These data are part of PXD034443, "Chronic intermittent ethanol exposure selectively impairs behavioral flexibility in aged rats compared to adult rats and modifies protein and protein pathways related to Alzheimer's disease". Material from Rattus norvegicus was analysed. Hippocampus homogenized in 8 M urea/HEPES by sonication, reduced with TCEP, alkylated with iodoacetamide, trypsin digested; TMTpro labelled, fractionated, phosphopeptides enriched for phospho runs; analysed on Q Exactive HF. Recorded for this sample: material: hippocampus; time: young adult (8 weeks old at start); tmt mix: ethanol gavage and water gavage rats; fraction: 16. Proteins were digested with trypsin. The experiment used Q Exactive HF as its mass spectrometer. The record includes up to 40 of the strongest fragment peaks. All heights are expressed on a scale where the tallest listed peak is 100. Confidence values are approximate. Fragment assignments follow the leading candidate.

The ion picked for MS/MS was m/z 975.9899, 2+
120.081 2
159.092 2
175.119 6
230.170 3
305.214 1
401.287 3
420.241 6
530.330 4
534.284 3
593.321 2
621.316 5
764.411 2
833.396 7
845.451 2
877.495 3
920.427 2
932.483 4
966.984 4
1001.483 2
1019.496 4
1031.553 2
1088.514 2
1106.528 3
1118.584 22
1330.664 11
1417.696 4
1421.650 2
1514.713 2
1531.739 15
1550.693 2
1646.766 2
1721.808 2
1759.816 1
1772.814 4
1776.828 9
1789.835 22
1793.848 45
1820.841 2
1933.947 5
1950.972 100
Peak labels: 175.119 y1 +R, 401.287 y3 +LL, 530.330 y4 +E, 845.451 y6 +WE, 932.483 y7 +S, 1031.553 y8 +V, 1118.584 y9 +S, 1330.664 y11 +PD, 1417.696 y12 +S, 1531.739 y13 +N, 420.241 b1 +[TMTpro]-D, 534.284 b2 +N, 621.316 b3 +S, 833.396 b5 +PD, 920.427 b6 +S, 1019.496 b7 +V, 1106.528 b8 +S, 1421.650 b10 +WE, 1550.693 b11 +E, 1514.713 y13-NH3, 1001.483 b7-H2O, 1088.514 b8-H2O, 593.321 a3, 966.984 precursor-H2O^2, 1950.972 precursor, 159.092 immonium W, 305.214 intact tag
Suggested sequence: [TMTpro]-DNSPDSVSWEELLR 99%
Mods: a TMTpro tag on the N-terminus; Calculated monoisotopic mass: 1949.9655 Da; Precursor error: -0.1 ppm; Intensity explained: 69%; Organism: Rattus norvegicus; Neutral mass: 1949.965 Da; Residues whose order the peaks leave open: P4-D5, W9-E10